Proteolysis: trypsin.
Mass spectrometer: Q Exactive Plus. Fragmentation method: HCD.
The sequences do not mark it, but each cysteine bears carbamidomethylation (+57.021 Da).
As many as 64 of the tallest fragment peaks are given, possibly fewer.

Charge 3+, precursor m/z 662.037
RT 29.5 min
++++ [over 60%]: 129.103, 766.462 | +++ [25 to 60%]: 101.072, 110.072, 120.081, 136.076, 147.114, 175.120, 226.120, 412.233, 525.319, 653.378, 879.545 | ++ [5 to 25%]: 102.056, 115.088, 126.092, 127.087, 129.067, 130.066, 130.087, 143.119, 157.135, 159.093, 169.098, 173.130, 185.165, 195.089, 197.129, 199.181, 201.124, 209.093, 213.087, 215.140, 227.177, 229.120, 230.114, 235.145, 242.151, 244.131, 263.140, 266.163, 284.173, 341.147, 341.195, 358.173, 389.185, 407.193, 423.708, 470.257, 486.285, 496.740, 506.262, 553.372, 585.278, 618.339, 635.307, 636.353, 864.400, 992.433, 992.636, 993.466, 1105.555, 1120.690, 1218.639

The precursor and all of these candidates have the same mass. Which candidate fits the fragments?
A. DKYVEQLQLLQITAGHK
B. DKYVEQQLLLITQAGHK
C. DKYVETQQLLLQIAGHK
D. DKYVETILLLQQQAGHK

(C)

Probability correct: 99%
Annotated peaks: imm. Q 101.07; imm. E 102.06; imm. H 110.07; internal AG 129.07; y1-H2O 129.10; y1-NH3 130.09; imm. Y 136.08; y1 147.11; internal GH 195.09; internal LL-CO 199.18; internal VE-CO 201.12; b2-H2O 226.12; internal LL 227.18; internal VE 229.12; internal TQ 230.11; internal YV-CO 235.15; internal QL 242.15; b2 244.13; internal YV 263.14; y2-H2O 266.16; y2 284.17; y3 341.20; internal TQQ 358.17; b3-H2O 389.19; b3 407.19; y4 412.23; b7-H2O 2+ 423.71; b8 2+ 496.74; b4 506.26; y5 525.32; b5 635.31; y6-NH3 636.35; y6 653.38; y7 766.46; y8 879.55; y9 992.64; b9 1105.56; y10 1120.69; b10 1218.64